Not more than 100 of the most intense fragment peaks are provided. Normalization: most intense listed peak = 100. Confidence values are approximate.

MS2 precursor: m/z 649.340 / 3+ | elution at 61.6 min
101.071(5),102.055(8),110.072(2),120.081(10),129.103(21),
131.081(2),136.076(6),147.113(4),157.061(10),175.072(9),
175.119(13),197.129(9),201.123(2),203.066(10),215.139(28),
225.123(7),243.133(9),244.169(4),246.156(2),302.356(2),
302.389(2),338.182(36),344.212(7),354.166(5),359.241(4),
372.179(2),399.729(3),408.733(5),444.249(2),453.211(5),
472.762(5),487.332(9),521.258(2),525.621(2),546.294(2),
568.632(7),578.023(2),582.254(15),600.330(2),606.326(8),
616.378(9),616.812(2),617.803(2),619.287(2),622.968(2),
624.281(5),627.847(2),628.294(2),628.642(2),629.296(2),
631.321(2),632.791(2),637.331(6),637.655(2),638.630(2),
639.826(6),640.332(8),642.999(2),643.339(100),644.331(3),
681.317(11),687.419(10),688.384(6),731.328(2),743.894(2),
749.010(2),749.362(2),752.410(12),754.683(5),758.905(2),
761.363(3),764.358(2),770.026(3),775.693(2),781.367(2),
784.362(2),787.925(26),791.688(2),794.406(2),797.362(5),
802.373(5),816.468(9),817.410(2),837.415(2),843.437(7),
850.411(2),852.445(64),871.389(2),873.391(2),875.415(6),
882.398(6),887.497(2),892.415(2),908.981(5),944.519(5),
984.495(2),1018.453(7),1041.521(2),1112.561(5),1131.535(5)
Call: ELEAQRAGFGAEAEKLAR - 99%
PTMs: none
Calculated mass: 1945.0017 Da
Cleavages seen: 15 of 17
Organism: Homo sapiens
Order not shown by the fragments: R6-G8
Peak assignments: 175.12: y1 | 246.16: y2 | 359.24: y3 | 487.33: y4 | 244.17: y4 2+ | 616.38: y5 | 687.42: y6 | 344.21: y6 2+ | 816.47: y7 | 408.73: y7 2+ | 887.50: y8 | 444.25: y8 2+ | 944.52: y9 | 472.76: y9 2+ | 546.29: y10 2+ | 688.38: y13 2+ | 752.41: y14 2+ | 787.93: y15 2+ | 525.62: y15 3+ | 852.45: y16 2+ | 568.63: y16 3+ | 908.98: y17 2+ | 606.33: y17 3+ | 243.13: b2 | 372.18: b3 | 794.41: b15 2+ | 399.73: y7-H2O 2+ | 743.89: y14-NH3 2+ | 843.44: y16-H2O 2+ | 225.12: b2-H2O | 354.17: b3-H2O | 837.42: b8-H2O | 984.50: b9-H2O | 1041.52: b10-H2O | 521.26: b10-H2O 2+ | 1112.56: b11-H2O | 102.06: a1 | 215.14: a2 | 643.34: prec-H2O 3+ | 101.07: Q immonium | 120.08: F immonium

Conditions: Taxon: Homo sapiens. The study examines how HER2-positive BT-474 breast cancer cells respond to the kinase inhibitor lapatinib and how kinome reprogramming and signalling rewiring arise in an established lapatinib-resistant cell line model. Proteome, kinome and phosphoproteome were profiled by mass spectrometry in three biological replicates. Protein digestion was performed with trypsin. Note that fragmentation was by HCD.